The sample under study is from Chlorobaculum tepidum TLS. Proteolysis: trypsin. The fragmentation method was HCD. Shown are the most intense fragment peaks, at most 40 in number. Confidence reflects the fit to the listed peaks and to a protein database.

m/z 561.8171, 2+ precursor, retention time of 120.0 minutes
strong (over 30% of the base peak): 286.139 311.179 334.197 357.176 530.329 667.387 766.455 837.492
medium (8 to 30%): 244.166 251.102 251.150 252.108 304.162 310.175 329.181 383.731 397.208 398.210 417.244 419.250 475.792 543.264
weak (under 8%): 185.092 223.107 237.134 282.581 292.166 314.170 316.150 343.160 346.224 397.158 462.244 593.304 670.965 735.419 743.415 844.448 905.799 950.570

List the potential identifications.
GDLAVHIIER
Match probability: 0.99
Could also be: none close

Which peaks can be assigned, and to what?
- 237.134: int(VH)
- 251.150: int(HI)
- 286.139: b_3
- 304.162: y_2
- 329.181: a_4
- 334.197: y_5 2+
- 357.176: b_4
- 383.731: y_6 2+
- 417.244: y_3
- 419.250: y_7 2+
- 475.792: y_8 2+
- 530.329: y_4
- 593.304: b_6
- 667.387: y_5
- 766.455: y_6
- 837.492: y_7
- 950.570: y_8

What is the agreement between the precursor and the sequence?
The error is +0.3 ppm, given a calculated m/z of 561.8169.